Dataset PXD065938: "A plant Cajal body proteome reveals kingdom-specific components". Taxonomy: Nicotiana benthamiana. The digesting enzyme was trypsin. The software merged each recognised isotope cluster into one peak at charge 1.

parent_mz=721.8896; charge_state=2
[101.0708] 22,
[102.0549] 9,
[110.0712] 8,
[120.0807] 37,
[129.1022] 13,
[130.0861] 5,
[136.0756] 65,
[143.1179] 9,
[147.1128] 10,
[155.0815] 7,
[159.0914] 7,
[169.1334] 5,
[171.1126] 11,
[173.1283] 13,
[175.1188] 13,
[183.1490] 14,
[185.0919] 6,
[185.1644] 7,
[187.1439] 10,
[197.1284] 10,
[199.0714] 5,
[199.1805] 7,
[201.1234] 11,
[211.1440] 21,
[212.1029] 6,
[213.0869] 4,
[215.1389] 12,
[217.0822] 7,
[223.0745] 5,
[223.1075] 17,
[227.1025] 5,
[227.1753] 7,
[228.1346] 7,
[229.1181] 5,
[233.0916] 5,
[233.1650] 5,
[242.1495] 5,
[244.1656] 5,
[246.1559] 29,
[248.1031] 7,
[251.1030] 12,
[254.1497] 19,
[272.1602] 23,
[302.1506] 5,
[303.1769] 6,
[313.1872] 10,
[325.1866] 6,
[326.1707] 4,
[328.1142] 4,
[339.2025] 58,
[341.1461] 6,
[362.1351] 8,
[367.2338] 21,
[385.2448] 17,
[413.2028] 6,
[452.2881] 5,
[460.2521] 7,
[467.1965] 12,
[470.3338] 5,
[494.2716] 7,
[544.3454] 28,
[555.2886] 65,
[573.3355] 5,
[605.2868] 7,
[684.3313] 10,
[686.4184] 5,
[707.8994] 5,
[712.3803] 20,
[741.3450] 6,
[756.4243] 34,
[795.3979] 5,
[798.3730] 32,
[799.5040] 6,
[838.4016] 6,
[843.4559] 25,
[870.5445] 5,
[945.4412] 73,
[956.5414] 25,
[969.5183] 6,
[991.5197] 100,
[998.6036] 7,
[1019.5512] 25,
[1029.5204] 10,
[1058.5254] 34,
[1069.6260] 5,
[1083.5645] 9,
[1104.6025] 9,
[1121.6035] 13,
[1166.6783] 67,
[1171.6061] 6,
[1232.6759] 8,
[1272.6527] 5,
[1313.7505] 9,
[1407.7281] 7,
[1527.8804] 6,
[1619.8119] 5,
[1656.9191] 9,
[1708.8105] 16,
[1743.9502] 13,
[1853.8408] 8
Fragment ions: 175.1188 [y1 +R]; 246.1559 [y2 +A]; 555.2886 [y5 +PPD]; 684.3313 [y6 +E]; 798.3730 [y7 +N]; 945.4412 [y8 +F]; 1058.5254 [y9 +L]; 1171.6061 [y10 +L]; 1272.6527 [y11 +T]; 171.1126 [b2 +GI]; 272.1602 [b3 +T]; 385.2448 [b4 +L]; 254.1497 [b3-H2O]; 367.2338 [b4-H2O]; 143.1179 [a2]; 244.1656 [a3]; 341.1461 [int NEP]; 102.0549 [Imm-E]; 120.0807 [Imm-F]
Leading candidate: GITLLFNEPPDAR - 90%
Modified residues: none
Precursor mass error: +5.6 ppm
Share of listed intensity explained: 30%
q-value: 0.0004
Measured neutral mass: 1441.765 Da
Residues the ladder does not order: G1-I2, P9-D11